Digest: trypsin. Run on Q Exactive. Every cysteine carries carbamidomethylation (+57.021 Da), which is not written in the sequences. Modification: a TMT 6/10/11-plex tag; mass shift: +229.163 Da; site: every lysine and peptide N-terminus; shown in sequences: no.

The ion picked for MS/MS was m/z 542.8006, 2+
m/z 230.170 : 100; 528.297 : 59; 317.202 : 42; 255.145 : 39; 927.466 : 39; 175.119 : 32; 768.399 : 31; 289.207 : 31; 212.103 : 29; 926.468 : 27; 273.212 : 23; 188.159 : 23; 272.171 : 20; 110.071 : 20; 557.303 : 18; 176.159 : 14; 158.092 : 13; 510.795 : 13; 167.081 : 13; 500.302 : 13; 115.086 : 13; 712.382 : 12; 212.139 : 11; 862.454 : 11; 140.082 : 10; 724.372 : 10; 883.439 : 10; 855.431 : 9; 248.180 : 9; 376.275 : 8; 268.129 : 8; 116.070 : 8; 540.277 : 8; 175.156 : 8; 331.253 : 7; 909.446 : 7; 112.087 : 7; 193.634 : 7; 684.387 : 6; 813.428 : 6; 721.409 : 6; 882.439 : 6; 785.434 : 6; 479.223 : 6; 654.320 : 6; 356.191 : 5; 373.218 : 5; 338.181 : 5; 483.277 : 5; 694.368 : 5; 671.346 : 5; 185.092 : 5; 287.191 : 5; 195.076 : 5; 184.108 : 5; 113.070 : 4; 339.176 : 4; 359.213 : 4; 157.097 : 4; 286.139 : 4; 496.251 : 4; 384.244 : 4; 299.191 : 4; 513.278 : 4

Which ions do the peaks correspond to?
imm R-17 112.087, y1-17 158.092, y1 175.119, cleaved tag 230.170, y2-17 255.145, internal PST-18 268.129, y2 272.171, internal PST 286.139, a1 289.207, b1 317.202, y3-17 356.191, y3 373.218, a3 500.302, b3 528.297, y5-17 540.277, y5 557.303, y6-17 654.320, y6 671.346, a5 684.387, b5-18 694.368, b5 712.382, y7 768.399, a6 785.434, b6 813.428

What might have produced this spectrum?
SPNPSTPR
Reliability: 99%

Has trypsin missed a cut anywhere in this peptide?
Zero missed sites.

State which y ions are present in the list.
y1, y2, y3, y5, y6 and y7.

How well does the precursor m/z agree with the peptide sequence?
The theoretical m/z is 542.8011, which gives an error of -0.8 ppm.

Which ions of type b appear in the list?
b1, b3, b5 and b6.